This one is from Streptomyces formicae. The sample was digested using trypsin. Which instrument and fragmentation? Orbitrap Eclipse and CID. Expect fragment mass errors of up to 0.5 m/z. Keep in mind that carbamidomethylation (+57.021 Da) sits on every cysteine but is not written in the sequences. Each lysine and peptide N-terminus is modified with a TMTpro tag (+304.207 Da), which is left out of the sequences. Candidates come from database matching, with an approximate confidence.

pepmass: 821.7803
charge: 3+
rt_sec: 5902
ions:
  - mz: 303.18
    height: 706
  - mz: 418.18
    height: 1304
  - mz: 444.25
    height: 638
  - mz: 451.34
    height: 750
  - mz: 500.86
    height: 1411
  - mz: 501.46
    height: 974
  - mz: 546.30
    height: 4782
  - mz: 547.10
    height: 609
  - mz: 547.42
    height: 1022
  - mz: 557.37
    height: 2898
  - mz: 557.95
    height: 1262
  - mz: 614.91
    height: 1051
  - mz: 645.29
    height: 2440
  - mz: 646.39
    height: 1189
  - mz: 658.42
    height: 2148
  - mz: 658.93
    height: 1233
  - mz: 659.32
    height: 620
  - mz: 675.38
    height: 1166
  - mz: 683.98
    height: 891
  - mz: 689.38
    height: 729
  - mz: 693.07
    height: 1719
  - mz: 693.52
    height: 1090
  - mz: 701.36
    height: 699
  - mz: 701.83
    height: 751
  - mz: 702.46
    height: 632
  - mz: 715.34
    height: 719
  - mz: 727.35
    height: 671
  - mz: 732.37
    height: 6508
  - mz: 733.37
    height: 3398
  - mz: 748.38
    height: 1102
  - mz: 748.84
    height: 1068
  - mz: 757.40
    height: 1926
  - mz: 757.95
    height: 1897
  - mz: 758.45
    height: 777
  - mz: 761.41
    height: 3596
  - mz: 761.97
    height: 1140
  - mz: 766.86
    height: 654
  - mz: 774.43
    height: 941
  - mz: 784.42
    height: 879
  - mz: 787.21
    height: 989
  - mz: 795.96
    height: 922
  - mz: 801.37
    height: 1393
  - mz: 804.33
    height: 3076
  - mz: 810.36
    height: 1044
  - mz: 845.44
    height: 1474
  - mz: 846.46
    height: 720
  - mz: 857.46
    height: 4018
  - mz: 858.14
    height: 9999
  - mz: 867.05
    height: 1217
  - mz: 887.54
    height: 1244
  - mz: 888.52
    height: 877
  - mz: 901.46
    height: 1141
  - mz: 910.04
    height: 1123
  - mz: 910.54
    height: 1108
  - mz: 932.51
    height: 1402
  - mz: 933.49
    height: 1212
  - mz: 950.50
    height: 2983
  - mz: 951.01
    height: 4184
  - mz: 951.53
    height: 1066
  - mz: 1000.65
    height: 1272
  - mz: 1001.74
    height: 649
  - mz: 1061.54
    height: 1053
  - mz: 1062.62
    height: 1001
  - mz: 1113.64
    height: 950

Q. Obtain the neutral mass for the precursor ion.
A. Evaluating 3 × (m/z − 1.00728) gives 2462.319 Da.

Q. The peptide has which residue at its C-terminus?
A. Arginine, i.e. R.

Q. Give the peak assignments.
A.
* 303.18 = y2 +QR
* 418.18 = y3 +D
* 546.30 = y4 +Q
* 645.29 = y5 +V
* 732.37 = y6 +S
* 845.44 = y7 +I
* 932.51 = y8 +S
* 1061.54 = y9 +E
* 675.38 = b4
* 774.43 = b5 +V
* 887.54 = b6 +I
* 444.25 = b6^2+
* 1000.65 = b7 +L
* 1113.64 = b8 +I
* 658.42 = b10^2+ +DS
* 701.83 = b11^2+ +S
* 910.04 = b15^2+
* 715.34 = y6-17
* 693.07 = b11-18^2+
* 857.46 = b14-18^2+
* 950.50 = b16-18^2+
* 757.40 = b12-18^2+ or b5-17
* 646.39 = y5 isotope
* 733.37 = y6 isotope
* 846.46 = y7 isotope
* 888.52 = b6 isotope
* 1001.74 = b7 isotope

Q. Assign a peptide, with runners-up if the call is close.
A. AEVAVILIDSSESISVQDQR (very high, 99%)

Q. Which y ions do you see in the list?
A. y2, y3, y4, y5, y6, y7, y8 and y9.

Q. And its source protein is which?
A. GTPase Der (der, A0A291Q5A9), residues 312 to 331.

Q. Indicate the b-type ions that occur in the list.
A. b4, b5, b6, b7, b8, b10, b11 and b15.

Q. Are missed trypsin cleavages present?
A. No missed cleavages.